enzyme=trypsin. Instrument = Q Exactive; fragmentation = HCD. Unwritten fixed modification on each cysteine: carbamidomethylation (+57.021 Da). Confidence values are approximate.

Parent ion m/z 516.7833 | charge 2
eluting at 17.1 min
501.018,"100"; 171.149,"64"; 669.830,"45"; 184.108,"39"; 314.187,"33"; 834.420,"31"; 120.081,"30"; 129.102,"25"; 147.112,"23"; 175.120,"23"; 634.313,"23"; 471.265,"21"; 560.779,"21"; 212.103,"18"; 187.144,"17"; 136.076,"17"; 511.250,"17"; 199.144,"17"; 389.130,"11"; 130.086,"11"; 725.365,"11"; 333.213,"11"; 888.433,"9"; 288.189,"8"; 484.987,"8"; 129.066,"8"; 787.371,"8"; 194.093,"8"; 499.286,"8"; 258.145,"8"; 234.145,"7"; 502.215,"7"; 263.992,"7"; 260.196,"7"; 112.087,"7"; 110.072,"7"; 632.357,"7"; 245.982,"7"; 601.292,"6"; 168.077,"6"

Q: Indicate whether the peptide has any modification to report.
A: No reportable modification.

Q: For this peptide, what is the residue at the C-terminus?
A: K, that is, lysine.

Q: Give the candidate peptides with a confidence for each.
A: VVSDGEIVSK
Match confidence: 0.99

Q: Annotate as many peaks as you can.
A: y1 147.112; y2 234.145; y3 333.213; y6 632.357; y8 834.420; b2 199.144; y1-H2O 129.102; y1-NH3 130.086; a2 171.149; SDGE internal 389.130

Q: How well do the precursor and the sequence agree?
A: The error is +2.1 ppm relative to the theoretical m/z of 516.7822.

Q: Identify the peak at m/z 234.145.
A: Assignment for m/z 234.145: y2, i.e. the last 2 residues (SK), charge 1+.

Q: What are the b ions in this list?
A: b2.